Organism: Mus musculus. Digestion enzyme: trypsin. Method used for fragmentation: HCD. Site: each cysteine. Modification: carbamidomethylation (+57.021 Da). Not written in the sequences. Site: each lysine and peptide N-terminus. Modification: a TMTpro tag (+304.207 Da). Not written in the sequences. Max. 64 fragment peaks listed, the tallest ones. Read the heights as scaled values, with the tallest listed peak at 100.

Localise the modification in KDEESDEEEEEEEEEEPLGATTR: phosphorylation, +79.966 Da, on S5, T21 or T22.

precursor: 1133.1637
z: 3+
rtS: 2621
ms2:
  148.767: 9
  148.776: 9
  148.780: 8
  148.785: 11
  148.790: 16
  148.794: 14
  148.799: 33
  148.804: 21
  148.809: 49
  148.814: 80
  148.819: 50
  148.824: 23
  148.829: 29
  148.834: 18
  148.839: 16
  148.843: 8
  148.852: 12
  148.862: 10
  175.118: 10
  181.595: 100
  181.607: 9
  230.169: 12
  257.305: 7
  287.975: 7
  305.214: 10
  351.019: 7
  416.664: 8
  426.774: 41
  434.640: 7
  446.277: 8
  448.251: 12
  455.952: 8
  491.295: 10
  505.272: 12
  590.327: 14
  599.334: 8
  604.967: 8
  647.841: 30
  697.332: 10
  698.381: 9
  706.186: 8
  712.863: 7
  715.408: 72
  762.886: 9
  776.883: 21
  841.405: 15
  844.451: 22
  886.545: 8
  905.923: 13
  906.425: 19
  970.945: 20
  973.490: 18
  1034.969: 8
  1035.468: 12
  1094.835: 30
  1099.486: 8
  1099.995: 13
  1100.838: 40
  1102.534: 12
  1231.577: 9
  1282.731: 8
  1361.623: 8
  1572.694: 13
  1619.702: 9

It is on S5, making the peptide KDEES[Phospho]DEEEEEEEEEEPLGATTR. The fragment evidence, y7 at 715.408, y8 at 844.451 and y9 at 973.490, agrees with S5 but not with T21. Localization to S5 is in line with y7 at 715.408, y8 at 844.451 and y9 at 973.490; localization to T22 is not.

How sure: firm, 99%
Fragment assignments:
- 175.12: y1
- 305.21: cleaved tag
- 426.77: b2++
- 448.25: y4
- 491.30: b3++
- 505.27: y5
- 590.33: b5-H3PO4++
- 647.84: b6-H3PO4++
- 698.38: y7-NH3
- 715.41: y7
- 776.88: b8-H3PO4++
- 841.41: b9-H3PO4++
- 844.45: y8
- 905.92: b10-H3PO4++
- 906.43: b10-H3PO4++ isotope
- 973.49: y9
- 1034.97: b12-H3PO4++
- 1035.47: b12-H3PO4++ isotope
- 1099.49: b13-H3PO4++
- 1100.00: b13-H3PO4++ isotope
- 1102.53: y10
- 1231.58: y11